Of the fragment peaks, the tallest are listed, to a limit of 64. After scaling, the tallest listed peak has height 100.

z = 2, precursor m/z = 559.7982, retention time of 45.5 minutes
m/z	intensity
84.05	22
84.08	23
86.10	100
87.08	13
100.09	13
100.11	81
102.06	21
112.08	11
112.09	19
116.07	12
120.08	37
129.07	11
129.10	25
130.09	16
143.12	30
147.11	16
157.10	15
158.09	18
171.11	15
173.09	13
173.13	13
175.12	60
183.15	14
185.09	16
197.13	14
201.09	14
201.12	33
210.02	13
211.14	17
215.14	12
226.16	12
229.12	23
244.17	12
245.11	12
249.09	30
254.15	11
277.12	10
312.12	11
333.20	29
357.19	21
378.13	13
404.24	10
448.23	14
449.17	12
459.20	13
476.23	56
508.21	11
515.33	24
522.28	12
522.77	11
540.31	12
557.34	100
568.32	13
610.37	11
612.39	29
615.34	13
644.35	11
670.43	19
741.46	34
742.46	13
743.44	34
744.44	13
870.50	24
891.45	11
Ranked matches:
1) M[+15.9949]TEAIPLATR: firm
Elemental formula: C47H83N13O16S | Precursor error: +1.5 ppm | Matched intensity: 36% | Bond coverage: 5 of 9 | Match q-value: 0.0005 | Species: Mycolicibacterium smegmatis | Observed mass: 1117.582 Da
Explained peaks:
84.05	22	imm(E-H2O)
84.08	23	?
86.10	100	imm(L/I)
87.08	13	?
100.09	13	?
100.11	81	?
102.06	21	imm(E)
112.08	11	?
112.09	19	imm(R-NH3)
116.07	12	?
120.08	37	?
129.07	11	?
129.10	25	?
130.09	16	?
143.12	30	?
147.11	16	?
157.10	15	?
158.09	18	y1-NH3
171.11	15	?
173.09	13	?
173.13	13	?
175.12	60	y1
183.15	14	?
185.09	16	b2-CH4SO
197.13	14	?
201.09	14	?
201.12	33	?
210.02	13	?
211.14	17	?
215.14	12	?
226.16	12	?
229.12	23	?
244.17	12	?
245.11	12	?
249.09	30	b2
254.15	11	?
277.12	10	?
312.12	11	?
333.20	29	?
357.19	21	?
378.13	13	b3
404.24	10	?
448.23	14	?
449.17	12	b4
459.20	13	?
476.23	56	?
508.21	11	?
515.33	24	?
522.28	12	?
522.77	11	?
540.31	12	y5-NH3
557.34	100	y5
568.32	13	?
610.37	11	?
612.39	29	?
615.34	13	?
644.35	11	?
670.43	19	y6
741.46	34	y7
742.46	13	?
743.44	34	?
744.44	13	?
870.50	24	y8
891.45	11	?

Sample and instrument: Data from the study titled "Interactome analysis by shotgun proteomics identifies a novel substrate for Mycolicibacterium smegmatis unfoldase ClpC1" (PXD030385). This one is from Mycolicibacterium smegmatis MC2 155. Experimental condition: strain: MC2155; treatment: anti-FLAG co-immunoprecipitation. enzyme=trypsin. Analysis was carried out on Q Exactive.